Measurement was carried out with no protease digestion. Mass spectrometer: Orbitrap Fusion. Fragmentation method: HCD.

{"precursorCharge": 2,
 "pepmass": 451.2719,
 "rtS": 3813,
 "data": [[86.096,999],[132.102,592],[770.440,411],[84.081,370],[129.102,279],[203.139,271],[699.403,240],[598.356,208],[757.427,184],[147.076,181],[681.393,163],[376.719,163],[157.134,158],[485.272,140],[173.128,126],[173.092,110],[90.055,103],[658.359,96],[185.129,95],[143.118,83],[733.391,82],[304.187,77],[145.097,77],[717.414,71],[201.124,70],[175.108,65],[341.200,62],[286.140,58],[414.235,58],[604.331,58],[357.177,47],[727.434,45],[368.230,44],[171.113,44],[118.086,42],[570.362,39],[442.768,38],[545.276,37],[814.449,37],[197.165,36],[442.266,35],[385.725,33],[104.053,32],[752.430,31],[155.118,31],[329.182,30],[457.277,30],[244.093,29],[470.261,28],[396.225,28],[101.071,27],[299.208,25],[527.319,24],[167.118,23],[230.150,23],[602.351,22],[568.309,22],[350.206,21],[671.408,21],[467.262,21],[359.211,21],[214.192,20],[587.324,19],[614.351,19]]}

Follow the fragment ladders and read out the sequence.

The neutral mass calculated from the precursor m/z 451.2719 and charge 2+ is 900.529 Da.

The y-ion series, read from the C-terminus, with a start of 19.018 (water plus a proton):
y1 132.102: +113.084 = L/I
y2 203.139: +71.037 = A
y3 304.187: +101.048 = T
The whole peptide (MH+) lies 597.35 above the last y ion, matching residues not identified by this step

Take a proton (1.007) as the start and read the b series from the N-terminus:
b? 299.208: +298.201 = residues not identified by this step
b? 414.235: +115.027 = D
b? 485.272: +71.037 = A
b? 598.356: +113.084 = L/I
b? 699.403: +101.047 = T
b? 770.440: +71.037 = A
From the end of the b ladder to the whole peptide (MH+, less water): 113.09 = L/I

Partial sequence: [298.201]DALTAL. L = Leu or Ile.

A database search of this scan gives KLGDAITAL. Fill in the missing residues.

Gap 298.201 -> KLG (298.200)
Its calculated mass is 900.528 Da, and the precursor gives 900.529.

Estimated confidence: 99%
Peak identities: K-NH3 immonium (84.081) | L/I immonium (86.096) | y1 (132.102) | LG-CO internal (143.118) | TA-CO internal (145.097) | LG internal (171.113) | TA internal (173.092) | y2-H2O (185.129) | y2 (203.139) | a2 (214.192) | GDA internal (244.093) | LGD internal (286.140) | b3 (299.208) | y3 (304.187) | b7-H2O++ (341.200) | b7++ (350.206) | LGDA internal (357.177) | b8-H2O++ (376.719) | b8++ (385.725) | b4-H2O (396.225) | b4 (414.235) | precursor-H2O++ (442.266) | precursor-H2O++ isotope (442.768) | a5 (457.277) | b5-H2O (467.262) | b5 (485.272) | a6 (570.362) | b6 (598.356) | a7 (671.408) | b7-H2O (681.393) | b7 (699.403) | b8-H2O (752.430) | b8 (770.440)